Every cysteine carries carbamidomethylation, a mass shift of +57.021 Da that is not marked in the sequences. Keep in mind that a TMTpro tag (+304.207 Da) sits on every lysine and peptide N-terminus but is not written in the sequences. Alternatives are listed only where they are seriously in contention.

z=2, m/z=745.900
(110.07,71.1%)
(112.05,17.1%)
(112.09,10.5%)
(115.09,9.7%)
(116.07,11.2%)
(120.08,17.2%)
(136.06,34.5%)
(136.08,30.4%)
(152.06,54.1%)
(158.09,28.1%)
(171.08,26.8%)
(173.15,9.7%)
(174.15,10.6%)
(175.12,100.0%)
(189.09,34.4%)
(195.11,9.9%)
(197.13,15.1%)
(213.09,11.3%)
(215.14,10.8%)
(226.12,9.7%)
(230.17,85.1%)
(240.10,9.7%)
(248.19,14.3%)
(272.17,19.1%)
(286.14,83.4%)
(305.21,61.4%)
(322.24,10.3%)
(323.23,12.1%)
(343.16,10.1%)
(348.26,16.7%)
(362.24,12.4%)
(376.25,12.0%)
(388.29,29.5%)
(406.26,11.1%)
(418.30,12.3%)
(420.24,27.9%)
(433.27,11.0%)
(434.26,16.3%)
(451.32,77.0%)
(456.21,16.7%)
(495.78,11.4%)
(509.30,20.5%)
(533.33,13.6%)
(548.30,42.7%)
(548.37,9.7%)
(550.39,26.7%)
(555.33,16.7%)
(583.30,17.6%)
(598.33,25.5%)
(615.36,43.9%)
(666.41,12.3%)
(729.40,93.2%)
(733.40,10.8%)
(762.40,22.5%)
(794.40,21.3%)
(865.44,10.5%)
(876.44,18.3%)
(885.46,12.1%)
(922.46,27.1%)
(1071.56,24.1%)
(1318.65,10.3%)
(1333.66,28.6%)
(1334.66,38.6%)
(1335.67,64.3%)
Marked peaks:
| m/z | ion |
|---|---|
| 175.12 | y1 |
| 729.40 | y6 |
| 305.21 | tag ion |
| 615.36 | y5 |
| 158.09 | y1-17 |
| 420.24 | b1 |
| 598.33 | y5-17 |
| 1071.56 | y9 |
| 762.40 | b4 |
| 876.44 | b5 |
| 120.08 | Imm-F |
| 533.33 | b2 |
| 112.09 | Imm-R-17 |
| 343.16 | internal IND |
Putative peptide: DINDNPPVFR - near certain, 98%
Chemical formula: C60[13C]7H104N16[15N]2O20

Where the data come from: The biological source of the sample is Homo sapiens. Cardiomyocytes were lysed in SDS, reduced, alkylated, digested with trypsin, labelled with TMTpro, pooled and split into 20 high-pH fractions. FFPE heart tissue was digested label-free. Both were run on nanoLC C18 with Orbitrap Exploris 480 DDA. The peptides come from proteins digested with trypsin. Instrument: Orbitrap Exploris 480; fragmentation: HCD.